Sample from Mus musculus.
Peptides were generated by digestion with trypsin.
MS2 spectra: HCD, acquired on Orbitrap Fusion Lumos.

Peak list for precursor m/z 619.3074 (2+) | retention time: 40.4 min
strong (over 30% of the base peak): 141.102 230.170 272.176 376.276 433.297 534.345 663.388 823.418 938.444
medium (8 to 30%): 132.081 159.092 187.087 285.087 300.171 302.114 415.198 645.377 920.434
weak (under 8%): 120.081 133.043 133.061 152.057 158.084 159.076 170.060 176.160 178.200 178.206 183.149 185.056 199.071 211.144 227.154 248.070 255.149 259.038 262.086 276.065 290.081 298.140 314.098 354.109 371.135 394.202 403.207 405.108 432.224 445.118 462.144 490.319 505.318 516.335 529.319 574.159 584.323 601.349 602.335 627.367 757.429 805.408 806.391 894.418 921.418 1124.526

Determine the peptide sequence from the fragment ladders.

Converting the precursor at m/z 619.3074 (2+) to neutral mass gives 1236.600 Da.

y ladder (C-terminus first), start = water + proton (19.018):
y1 376.276: +357.258 = K(+229.16)
y2 433.297: +57.021 = G
y3 534.345: +101.048 = T
y4 663.388: +129.043 = E
y5 823.418: +160.030 = C(+57.02)
y6 938.444: +115.026 = D
y7 1124.526: +186.082 = W
Remainder from the last y ion to MH+: 113.08 = L/I

b series | from N-terminus | start H+ (1.007):
b2 300.171: +299.164 = a gap, perhaps L/I + W
b3 415.198: +115.027 = D

LWDC(+57.02)ETGK(+229.16) is the matched peptide, and its calculated mass is 1236.601 Da. Caveat: nothing in these steps tells L from I.

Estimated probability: 99%
Fragment matches: 376.276: y1, 433.297: y2, 534.345: y3, 663.388: y4, 823.418: y5, 938.444: y6, 1124.526: y7, 300.171: b2, 415.198: b3, 516.335: y3-H2O, 645.377: y4-H2O, 805.408: y5-H2O, 806.391: y5-NH3, 403.207: y5-H2O^2+, 920.434: y6-H2O, 921.418: y6-NH3, 272.176: a2, 159.076: int(TG), 248.070: int(DC(+57.02)-CO), 262.086: int(C(+57.02)E-CO), 276.065: int(DC(+57.02)), 290.081: int(C(+57.02)E), 302.114: int(WD), 405.108: int(DC(+57.02)E), 462.144: int(WDC(+57.02)), 133.043: imm C(cam), 159.092: imm W, 230.170: tag ion